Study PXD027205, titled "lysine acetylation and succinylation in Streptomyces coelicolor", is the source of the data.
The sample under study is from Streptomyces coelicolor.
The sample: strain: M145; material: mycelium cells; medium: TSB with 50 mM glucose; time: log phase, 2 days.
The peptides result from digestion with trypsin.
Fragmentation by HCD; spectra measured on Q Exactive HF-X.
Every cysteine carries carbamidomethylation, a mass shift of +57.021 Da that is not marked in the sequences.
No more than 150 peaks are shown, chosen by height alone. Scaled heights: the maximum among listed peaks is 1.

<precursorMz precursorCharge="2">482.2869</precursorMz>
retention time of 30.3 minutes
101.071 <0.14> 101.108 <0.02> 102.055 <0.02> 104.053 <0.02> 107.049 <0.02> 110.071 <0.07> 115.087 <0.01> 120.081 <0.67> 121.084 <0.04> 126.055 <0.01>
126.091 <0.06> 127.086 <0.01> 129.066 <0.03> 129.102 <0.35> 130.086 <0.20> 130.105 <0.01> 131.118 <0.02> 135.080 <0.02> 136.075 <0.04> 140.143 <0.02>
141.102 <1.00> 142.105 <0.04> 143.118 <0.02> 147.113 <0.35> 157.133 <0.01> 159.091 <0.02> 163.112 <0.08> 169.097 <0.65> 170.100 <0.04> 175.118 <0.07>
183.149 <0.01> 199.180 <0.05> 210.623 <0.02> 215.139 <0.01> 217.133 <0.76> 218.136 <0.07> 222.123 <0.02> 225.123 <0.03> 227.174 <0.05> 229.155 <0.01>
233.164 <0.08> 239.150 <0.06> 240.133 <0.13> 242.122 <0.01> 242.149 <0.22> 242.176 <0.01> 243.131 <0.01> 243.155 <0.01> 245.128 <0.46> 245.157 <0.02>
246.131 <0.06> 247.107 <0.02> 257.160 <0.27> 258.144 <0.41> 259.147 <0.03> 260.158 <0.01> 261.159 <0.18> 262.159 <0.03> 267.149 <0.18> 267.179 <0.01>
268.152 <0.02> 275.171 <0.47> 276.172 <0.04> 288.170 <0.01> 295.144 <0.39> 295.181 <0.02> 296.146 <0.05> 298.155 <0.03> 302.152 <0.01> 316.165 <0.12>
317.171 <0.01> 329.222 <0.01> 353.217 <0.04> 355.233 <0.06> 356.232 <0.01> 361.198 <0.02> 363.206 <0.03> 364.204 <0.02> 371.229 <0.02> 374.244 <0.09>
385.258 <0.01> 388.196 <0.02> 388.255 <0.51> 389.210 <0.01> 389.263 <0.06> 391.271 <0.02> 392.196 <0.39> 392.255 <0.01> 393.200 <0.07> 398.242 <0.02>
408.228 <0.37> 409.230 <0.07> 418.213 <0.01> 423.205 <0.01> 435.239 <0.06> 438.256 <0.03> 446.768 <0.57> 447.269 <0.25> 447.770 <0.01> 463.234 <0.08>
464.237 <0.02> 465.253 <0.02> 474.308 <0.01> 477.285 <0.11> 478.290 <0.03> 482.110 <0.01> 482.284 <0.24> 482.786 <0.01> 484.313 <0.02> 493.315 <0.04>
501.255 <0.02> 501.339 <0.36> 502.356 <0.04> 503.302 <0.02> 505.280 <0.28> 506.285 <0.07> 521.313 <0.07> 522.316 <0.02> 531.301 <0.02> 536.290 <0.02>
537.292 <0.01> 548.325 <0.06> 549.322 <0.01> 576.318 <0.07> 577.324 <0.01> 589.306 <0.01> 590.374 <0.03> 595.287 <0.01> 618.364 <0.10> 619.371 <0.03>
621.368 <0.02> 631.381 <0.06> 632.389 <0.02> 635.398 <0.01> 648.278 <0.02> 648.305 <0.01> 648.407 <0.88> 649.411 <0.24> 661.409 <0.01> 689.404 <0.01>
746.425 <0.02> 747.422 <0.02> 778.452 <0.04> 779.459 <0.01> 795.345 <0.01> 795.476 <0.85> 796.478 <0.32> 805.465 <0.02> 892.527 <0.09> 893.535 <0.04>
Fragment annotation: 101.071 imm(Q), 101.108 imm(K), 120.081 imm(F), 121.084 imm(F) isotope, 129.102 y1-18, 130.086 y1-17, 130.105 y1-18 isotope, 141.102 a2, 142.105 a2 isotope, 147.113 y1, 169.097 b2, 170.100 b2 isotope, 199.180 int(II-28), 217.133 int(PF-28), 218.136 int(PF-28) isotope, 227.174 int(II), 233.164 int(FI-28), 242.149 int(IQ), 243.155 int(IQ) isotope, 245.128 int(PF), 246.131 int(PF) isotope, 257.160 y2-18, 258.144 y2-17, 259.147 y2-17 isotope, 261.159 int(FI), 267.149 int(FF-28), 268.152 int(FF-28) isotope, 275.171 y2, 276.172 y2 isotope, 288.170 a3, 295.144 int(FF), 296.146 int(FF) isotope, 298.155 b3-18, 316.165 b3, 317.171 b3 isotope, 355.233 int(IIQ), 356.232 int(IIQ) isotope, 371.229 y3-17, 374.244 int(FII), 388.255 y3, 392.196 int(PFF), 393.200 int(PFF) isotope, 398.242 y6^2, 408.228 int(FFI), 409.230 int(FFI) isotope, 435.239 a4, 438.256 y7-17^2, 446.768 y7^2, 447.269 y7^2 isotope, 447.770 y7^2 2nd isotope, 463.234 b4, 464.237 b4 isotope, 482.284 precursor^2, 482.786 precursor^2 isotope, 484.313 y4-17, 501.339 y4, 505.280 int(PFFI), 506.285 int(PFFI) isotope, 521.313 int(FFII), 522.316 int(FFII) isotope, 548.325 a5, 576.318 b5, 577.324 b5 isotope, 618.364 int(PFFII), 619.371 int(PFFII) isotope, 631.381 y5-17, 632.389 y5-17 isotope, 648.407 y5, 649.411 y5 isotope, 661.409 a6, 689.404 b6, 746.425 int(PFFIIQ), 747.422 int(PFFIIQ) isotope, 778.452 y6-17, 779.459 y6-17 isotope, 795.476 y6, 796.478 y6 isotope, 892.527 y7, 893.535 y7 isotope
Best candidate: APFFIIQK
Est. probability: 99%
Runners-up: none found
PTMs: none | Elemental formula: C49H74N10O10 | Calculated monoisotopic mass: 962.5589 Da | Mass error: +0.3 ppm | Intensity explained: 89% | Cleavages seen: 7 of 7 | Source protein: 3-oxoacyl-[acyl-carrier protein] reductase (SCO6282, Q93S07) | Position in protein: 134-141 | Observed mass: 962.559 Da | Residues the ladder does not order: none